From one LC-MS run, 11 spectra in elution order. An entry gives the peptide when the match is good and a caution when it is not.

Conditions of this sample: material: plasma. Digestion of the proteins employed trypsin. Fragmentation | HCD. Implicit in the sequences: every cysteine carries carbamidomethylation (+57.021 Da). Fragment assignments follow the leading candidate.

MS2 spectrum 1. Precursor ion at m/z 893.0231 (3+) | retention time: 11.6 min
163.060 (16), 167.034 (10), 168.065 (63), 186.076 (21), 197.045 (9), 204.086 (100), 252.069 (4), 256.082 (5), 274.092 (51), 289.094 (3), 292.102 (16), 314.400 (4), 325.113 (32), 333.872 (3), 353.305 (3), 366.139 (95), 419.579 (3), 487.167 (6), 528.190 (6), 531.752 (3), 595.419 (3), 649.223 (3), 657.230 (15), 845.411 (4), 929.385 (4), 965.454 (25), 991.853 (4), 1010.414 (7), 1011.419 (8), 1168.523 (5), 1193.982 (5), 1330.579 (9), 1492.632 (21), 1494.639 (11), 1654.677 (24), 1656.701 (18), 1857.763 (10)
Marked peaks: none
Putative IDs: no peptide assigned

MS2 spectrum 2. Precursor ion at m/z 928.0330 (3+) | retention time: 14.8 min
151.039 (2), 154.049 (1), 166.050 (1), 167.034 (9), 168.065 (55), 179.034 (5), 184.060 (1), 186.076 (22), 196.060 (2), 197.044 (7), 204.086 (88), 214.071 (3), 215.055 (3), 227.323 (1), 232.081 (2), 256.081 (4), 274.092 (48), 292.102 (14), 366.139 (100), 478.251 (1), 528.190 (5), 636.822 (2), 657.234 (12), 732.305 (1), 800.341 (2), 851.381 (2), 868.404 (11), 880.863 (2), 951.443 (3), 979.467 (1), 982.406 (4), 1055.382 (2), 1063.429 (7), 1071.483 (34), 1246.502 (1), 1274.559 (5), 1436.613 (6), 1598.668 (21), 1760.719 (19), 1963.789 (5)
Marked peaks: none
Putative IDs: not identified

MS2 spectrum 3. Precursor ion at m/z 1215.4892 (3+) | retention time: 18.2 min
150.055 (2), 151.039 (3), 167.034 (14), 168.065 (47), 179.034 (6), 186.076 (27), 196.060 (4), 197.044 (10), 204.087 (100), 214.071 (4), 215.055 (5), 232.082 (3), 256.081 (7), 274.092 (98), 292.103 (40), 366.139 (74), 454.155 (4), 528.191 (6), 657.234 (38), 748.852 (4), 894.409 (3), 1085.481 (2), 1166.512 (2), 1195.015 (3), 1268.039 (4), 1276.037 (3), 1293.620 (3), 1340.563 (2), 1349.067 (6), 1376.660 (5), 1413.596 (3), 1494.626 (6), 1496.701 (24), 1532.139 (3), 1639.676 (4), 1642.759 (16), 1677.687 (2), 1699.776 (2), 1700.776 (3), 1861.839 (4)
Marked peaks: none
Putative IDs: none found

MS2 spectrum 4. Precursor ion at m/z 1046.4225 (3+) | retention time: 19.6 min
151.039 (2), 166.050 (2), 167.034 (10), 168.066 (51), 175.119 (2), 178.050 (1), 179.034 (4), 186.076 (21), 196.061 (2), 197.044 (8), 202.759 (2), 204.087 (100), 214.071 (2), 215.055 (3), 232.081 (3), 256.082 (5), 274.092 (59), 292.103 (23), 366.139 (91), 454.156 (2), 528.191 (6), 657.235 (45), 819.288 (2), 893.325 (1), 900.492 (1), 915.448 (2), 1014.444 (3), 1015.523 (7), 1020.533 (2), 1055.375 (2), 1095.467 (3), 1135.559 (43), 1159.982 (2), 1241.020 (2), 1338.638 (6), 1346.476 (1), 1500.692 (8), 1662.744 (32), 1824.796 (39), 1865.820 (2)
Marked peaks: none
Putative IDs: none found

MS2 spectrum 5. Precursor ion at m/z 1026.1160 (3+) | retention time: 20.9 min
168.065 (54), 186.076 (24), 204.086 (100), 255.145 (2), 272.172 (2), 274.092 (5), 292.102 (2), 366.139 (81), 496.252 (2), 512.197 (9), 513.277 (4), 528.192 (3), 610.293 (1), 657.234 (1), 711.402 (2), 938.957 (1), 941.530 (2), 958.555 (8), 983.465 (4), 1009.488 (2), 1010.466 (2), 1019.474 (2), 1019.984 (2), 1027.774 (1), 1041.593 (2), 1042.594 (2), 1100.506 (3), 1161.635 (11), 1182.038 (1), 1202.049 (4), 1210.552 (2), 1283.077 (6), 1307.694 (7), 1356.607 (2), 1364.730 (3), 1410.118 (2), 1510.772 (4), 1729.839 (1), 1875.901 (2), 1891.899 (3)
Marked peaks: none
Putative IDs: not identified

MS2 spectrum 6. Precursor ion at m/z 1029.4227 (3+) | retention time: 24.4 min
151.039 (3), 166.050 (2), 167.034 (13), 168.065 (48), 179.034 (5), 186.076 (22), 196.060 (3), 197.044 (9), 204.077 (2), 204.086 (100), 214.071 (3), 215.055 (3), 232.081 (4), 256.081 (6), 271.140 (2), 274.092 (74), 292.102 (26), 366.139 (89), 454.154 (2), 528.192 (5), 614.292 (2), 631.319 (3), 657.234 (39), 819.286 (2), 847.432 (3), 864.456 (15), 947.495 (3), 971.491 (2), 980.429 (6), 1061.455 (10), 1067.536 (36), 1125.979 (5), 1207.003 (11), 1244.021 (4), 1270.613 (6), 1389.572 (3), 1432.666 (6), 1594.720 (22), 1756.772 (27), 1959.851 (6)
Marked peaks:
204.086  ox HexNAc
366.139  ox HexHexNAc
274.092  ox NeuAc-H2O
168.065  ox HexNAc-2H2O
657.234  ox HexHexNAcNeuAc
1067.536  Y1
1756.772  Y5
292.102  ox NeuAc
186.076  ox HexNAc-H2O
1594.720  Y4
864.456  Y0
1432.666  Y3
1270.613  Y2
528.192  ox Hex2HexNAc
631.319  b(6)
614.292  b(6)-NH3
271.140  b(3)
Putative IDs:
#1 GVNFNVSK carrying about 2222 Da of N-glycan of unsettled composition [strong, 90%]

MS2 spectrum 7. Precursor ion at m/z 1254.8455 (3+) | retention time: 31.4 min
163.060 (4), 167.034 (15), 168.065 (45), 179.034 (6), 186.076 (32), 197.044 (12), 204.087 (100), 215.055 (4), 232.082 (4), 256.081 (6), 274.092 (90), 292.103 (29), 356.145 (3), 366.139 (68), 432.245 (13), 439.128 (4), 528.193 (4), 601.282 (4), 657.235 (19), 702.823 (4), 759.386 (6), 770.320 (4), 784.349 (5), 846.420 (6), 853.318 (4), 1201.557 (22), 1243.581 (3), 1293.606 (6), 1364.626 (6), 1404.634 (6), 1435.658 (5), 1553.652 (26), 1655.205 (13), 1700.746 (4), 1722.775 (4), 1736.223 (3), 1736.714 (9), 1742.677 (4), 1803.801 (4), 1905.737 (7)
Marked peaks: none
Putative IDs: no reliable match

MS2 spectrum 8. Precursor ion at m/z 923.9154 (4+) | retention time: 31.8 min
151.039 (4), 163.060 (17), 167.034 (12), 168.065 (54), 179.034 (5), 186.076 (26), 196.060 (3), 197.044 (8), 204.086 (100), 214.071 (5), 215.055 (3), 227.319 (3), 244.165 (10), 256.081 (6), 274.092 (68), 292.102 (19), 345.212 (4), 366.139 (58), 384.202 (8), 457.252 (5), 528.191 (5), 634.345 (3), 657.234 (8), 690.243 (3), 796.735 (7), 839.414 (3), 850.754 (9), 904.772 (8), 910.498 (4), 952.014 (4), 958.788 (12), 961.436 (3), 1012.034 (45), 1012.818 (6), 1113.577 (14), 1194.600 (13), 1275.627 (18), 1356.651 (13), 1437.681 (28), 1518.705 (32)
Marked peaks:
204.086  ox HexNAc
274.092  ox NeuAc-H2O
366.139  ox HexHexNAc
168.065  ox HexNAc-2H2O
1012.034  Y1 2+
186.076  ox HexNAc-H2O
292.102  ox NeuAc
1275.627  Y4 2+
1113.577  Y2 2+
1356.651  Y5 2+
1194.600  Y3 2+
244.165  y(2)
850.754  Y4 3+
904.772  Y5 3+
384.202  b(3)
657.234  ox HexHexNAcNeuAc
796.735  Y3 3+
528.191  ox Hex2HexNAc
910.498  Y0 2+
345.212  y(3)
634.345  b(5)
Putative IDs:
#1 VFHIHN[+1872.6505]ESWVLLTPK [strong, 90%]
Theoretical neutral mass: 3691.6286 Da

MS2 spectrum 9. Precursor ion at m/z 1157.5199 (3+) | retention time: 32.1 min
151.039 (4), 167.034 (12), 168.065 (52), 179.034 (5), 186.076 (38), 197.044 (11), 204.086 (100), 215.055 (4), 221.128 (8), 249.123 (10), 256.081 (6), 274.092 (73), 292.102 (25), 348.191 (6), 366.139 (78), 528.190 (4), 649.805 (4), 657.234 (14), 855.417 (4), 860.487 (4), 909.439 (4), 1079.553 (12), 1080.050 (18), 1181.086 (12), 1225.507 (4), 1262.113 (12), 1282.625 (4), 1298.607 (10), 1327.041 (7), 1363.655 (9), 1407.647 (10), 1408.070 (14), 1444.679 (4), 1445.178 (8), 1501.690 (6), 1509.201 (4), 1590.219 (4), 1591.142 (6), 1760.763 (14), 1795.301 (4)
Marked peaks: none
Putative IDs: none found

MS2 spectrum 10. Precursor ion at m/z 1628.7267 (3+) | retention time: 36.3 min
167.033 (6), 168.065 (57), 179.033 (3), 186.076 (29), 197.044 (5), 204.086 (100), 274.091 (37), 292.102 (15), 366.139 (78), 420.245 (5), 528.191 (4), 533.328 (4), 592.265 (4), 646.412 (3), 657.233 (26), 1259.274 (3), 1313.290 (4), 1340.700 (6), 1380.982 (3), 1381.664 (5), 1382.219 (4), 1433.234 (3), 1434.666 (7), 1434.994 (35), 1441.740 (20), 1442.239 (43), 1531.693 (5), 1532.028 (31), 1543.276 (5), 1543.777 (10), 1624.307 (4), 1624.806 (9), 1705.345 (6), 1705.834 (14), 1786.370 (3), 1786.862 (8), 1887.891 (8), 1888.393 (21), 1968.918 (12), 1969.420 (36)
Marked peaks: none
Putative IDs: none found

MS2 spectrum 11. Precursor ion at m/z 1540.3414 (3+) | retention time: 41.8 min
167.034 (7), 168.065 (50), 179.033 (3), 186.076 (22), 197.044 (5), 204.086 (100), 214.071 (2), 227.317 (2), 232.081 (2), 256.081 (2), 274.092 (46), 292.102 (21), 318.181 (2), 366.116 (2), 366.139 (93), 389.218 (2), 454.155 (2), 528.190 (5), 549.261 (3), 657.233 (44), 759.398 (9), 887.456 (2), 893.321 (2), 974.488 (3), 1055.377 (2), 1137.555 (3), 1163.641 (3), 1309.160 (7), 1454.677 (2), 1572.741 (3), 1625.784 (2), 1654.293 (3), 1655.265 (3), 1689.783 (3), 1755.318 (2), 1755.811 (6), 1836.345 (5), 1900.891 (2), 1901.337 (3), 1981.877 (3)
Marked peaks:
204.086  ox HexNAc
366.139  ox HexHexNAc
168.065  ox HexNAc-2H2O
274.092  ox NeuAc-H2O
657.233  ox HexHexNAcNeuAc
186.076  ox HexNAc-H2O
292.102  ox NeuAc
759.398  y(7)
1309.160  Y1 2+
528.190  ox Hex2HexNAc
1572.741  Y4 2+
1137.555  y(10)
549.261  y(5)
1163.641  b(11)
974.488  y(9)
318.181  b(3)
389.218  b(4)
887.456  y(8)
Putative IDs:
#1 GFLALYQTVAVN[+2204.7724]YSQPISEASR [strong, 90%]
Theoretical neutral mass: 4618.0002 Da